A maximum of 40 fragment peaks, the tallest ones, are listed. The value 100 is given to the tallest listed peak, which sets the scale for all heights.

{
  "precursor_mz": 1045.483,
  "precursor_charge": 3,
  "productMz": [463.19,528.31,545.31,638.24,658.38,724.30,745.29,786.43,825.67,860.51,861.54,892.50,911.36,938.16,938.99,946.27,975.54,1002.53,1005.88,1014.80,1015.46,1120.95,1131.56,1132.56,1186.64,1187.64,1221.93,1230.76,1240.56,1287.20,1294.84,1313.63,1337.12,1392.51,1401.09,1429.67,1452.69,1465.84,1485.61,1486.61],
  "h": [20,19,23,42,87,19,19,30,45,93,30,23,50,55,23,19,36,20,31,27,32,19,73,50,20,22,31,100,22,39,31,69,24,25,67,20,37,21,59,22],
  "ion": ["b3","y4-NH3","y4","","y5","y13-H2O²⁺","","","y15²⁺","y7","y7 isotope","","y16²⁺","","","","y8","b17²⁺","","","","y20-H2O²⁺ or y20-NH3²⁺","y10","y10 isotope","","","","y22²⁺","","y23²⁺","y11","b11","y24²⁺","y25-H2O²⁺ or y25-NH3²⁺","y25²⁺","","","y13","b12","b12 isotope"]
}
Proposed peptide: FWEVISDEHGID(cam)PSGNYVGDSDLQLER (more likely than not); FWEVISD(cam)EHGIDPSGNYVGDSDLQLER (less likely); FWEVISDEH(cam)GIDPSGNYVGDSDLQLER (less likely); FWEVISDE(cam)HGIDPSGNYVGDSDLQLER (less likely)
Measured neutral mass: 3133.427 Da

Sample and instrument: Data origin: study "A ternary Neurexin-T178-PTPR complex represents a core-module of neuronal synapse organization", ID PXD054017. Species listed for the study: Mus musculus and Rattus norvegicus. The sample: material: brain membrane fraction; treatment: affinity purification with anti-NRX1A; method: Orbitrap Elite, CID top10. Digestion: trypsin. The fragment scans are low resolution (about ±0.5 m/z).